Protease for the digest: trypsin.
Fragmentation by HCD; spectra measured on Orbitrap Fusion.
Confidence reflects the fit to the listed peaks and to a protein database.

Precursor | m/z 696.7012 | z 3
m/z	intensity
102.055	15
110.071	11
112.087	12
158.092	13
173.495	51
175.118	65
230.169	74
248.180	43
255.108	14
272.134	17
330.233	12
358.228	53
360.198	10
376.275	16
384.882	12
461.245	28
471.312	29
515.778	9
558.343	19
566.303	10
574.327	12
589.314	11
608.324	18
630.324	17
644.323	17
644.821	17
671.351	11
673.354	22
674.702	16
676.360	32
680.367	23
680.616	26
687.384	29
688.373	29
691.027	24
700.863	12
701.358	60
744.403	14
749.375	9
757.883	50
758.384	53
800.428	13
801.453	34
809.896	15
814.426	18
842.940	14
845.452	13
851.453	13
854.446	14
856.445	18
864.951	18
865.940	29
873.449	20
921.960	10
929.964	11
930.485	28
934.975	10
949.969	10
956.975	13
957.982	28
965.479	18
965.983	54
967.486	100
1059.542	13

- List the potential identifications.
  #1 (tmt)-QISEGEREELNLTANR	0.99

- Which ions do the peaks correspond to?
  102.055 (immonium E), 112.087 (immonium R-17), 158.092 (y(1)-17), 175.118 (y(1)), 230.169 (tag ion), 272.134 (y(2)-17), 330.233 (a(1)), 358.228 (b(1)), 360.198 (y(3)), 461.245 (y(4)), 471.312 (b(2)), 558.343 (b(3)), 574.327 (y(5)), 608.324 (y(10)^2), 644.323 (b(9)^2), 644.821 (b(9)^2 isotope), 671.351 (y(6)-17), 687.384 (b(4)), 688.373 (y(6)), 691.027 (p-17^3), 700.863 (b(10)^2), 701.358 (y(12)^2), 744.403 (b(5)), 749.375 (b(11)-17^2), 757.883 (b(11)^2), 758.384 (b(11)^2 isotope), 801.453 (y(7)), 814.426 (b(12)^2), 845.452 (a(6)), 856.445 (b(13)-17^2), 864.951 (b(13)^2), 865.940 (y(15)^2), 873.449 (b(6)), 1059.542 (y(9))

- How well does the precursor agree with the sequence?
  Compared with the calculated m/z (696.7009), the error amounts to +0.4 ppm.

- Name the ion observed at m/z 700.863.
  m/z 700.863 represents b(10)^2, namely the first 10 residues (QISEGEREEL), charge 2+.

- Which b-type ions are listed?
  b1, b2, b3, b4, b5, b6, b9, b10, b11, b12 and b13.